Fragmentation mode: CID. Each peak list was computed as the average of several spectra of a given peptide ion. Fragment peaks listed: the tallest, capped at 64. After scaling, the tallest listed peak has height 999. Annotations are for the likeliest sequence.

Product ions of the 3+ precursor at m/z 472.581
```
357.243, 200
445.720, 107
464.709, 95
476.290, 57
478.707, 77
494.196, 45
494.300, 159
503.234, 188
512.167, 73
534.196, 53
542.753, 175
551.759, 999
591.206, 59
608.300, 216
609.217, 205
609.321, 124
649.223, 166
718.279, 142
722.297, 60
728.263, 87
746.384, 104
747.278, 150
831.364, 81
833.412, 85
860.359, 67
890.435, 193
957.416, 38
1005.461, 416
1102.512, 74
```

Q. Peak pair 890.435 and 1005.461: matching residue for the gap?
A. Here the gap is 115.026, a match for asparagine (N) with deamidation with its residue mass of 115.027.

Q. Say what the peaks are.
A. 357.243 y3 +PLK, 494.300 y4 +H, 609.321 y5 +D, 746.384 y6 +H, 833.412 y7 +S, 890.435 y8 +G, 445.720 y8++, 1005.461 y9 +N(deam), 503.234 y9++, 1102.512 y10 +P, 551.759 y10++, 608.300 y11++ +L, 476.290 y4-H2O, 542.753 y10-H2O++, 494.196 int(PN(deam)GSH), 609.217 int(PN(deam)GSHD)

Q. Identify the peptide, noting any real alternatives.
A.
#1 SILPN(deam)GSHDHPLK 99%

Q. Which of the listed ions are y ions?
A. y3, y4, y5, y6, y7, y8, y9, y10 and y11.